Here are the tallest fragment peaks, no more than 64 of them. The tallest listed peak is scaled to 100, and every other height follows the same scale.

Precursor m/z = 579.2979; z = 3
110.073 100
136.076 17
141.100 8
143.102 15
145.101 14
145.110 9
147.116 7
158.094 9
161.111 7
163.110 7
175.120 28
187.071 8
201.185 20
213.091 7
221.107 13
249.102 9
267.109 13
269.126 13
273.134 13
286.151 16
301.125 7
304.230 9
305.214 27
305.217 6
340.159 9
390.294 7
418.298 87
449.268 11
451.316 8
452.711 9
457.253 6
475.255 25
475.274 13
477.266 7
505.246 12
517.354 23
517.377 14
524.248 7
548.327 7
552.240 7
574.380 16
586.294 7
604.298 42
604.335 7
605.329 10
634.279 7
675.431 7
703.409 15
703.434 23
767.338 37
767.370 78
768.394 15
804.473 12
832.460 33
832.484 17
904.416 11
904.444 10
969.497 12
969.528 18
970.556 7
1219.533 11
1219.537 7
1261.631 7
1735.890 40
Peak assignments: 175.120 = y1; 475.255 = y4; 604.298 = y5; 767.370 = y6; 904.416 = y7; 452.711 = y7 2+; 1219.533 = y10; 418.298 = b1; 574.380 = b3; 703.434 = b4; 832.484 = b5; 969.528 = b6; 1261.631 = b8; 158.094 = y1-NH3; 286.151 = y2-NH3; 457.253 = y4-H2O; 586.294 = y5-H2O; 675.431 = a4; 804.473 = a5; 1735.890 = precursor; 187.071 = internal GE; 267.109 = internal EH; 110.073 = H immonium; 136.076 = Y immonium; 305.214 = tag ion
Proposed sequence: (+304.21)-IVGEEHYETAQR (almost certain)
Modifications: an iTRAQ 8-plex tag on the N-terminus
Elemental formula: C68[13C]7H118N21[15N]O25
Calculated mass: 1734.8844 Da
Cleavages seen: 9 of 11
Neutral mass: 1734.872 Da

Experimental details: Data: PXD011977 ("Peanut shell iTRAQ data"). The specimen is from Arachis hypogaea. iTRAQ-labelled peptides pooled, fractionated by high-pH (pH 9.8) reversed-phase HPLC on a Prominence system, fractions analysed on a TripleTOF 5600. Conditions of this sample: run type: fraction series; material: shell; extract: high-pH reversed-phase peptide fraction; itraq channels: mixed treatment conditions. The enzyme used for digestion was trypsin. Spectra from TripleTOF 5600.